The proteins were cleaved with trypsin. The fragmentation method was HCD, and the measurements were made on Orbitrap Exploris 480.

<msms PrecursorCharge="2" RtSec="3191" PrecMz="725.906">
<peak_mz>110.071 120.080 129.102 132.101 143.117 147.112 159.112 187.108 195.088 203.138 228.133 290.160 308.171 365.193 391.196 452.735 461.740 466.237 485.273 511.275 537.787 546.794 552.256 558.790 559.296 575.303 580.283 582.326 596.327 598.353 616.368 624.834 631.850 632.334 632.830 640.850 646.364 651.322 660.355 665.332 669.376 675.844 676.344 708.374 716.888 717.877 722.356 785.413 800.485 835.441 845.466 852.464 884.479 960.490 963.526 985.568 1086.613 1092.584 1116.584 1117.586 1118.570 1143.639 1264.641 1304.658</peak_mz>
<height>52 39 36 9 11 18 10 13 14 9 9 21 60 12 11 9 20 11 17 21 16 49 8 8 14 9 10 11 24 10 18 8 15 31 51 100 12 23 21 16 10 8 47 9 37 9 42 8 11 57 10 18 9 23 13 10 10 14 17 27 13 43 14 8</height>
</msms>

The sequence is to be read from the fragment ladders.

The 2+ precursor ion, m/z 725.906, has neutral mass 1449.797 Da.

y ladder from the C-terminus, baseline water + proton = 19.018:
y1 132.101: +113.083 = L/I
y2 203.138: +71.037 = A
y? 616.368: +413.230 = unidentified residues
y? 800.485: +184.117 = perhaps A + L/I (order unknown)
y? 985.568: +185.083 = perhaps A + N, or G + Q (order unknown)
y? 1086.613: +101.045 = T
y? 1143.639: +57.026 = G
The last y ion falls 307.17 short of MH+, which corresponds to unidentified residues

b series, read from the N-terminus, beginning at a proton (1.007):
b? 308.171: +307.164 = unidentified residues
b? 365.193: +57.022 = G
b? 466.237: +101.044 = T
b? 580.283: +114.046 = N
b? 651.322: +71.039 = A
b? 722.356: +71.034 = A
b? 835.441: +113.085 = L/I
b? 963.526: +128.085 = K
b? 1092.584: +129.058 = E

b 1092.584 plus y 203.138 differs from the neutral mass plus two protons by 156.09 = perhaps R, or G + V (order unknown)

Reading, N- to C-terminus: [307.164 Da]GTNAALKE[156.09 Da]AL (unresolved stretches are given as masses). L = Leu or Ile.

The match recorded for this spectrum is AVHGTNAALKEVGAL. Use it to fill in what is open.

The gap of 307.164 is AVH, calculated 307.164.
The gap of 156.09 is VG, calculated 156.090.
Total: 1449.794 Da calculated, 1449.797 Da from the precursor.

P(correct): 0.99
Peak annotations: 110.07 is imm. H, 132.10 is y1, 143.12 is a2, 195.09 is internal HG, 203.14 is y2, 228.13 is internal VGA, 290.16 is b3-H2O, 308.17 is b3, 365.19 is b4, 466.24 is b5, 537.79 is b11-H2O++, 546.79 is b11++, 580.28 is b6, 596.33 is b12++, 598.35 is y6-H2O, 616.37 is y6, 624.83 is b13++, 631.85 is y13-H2O++, 632.33 is y13-NH3++, 640.85 is y13++, 651.32 is b7, 660.36 is b14++, 722.36 is b8, 800.49 is y8, 835.44 is b9, 963.53 is b10, 985.57 is y10, 1086.61 is y11, 1092.58 is b11, 1143.64 is y12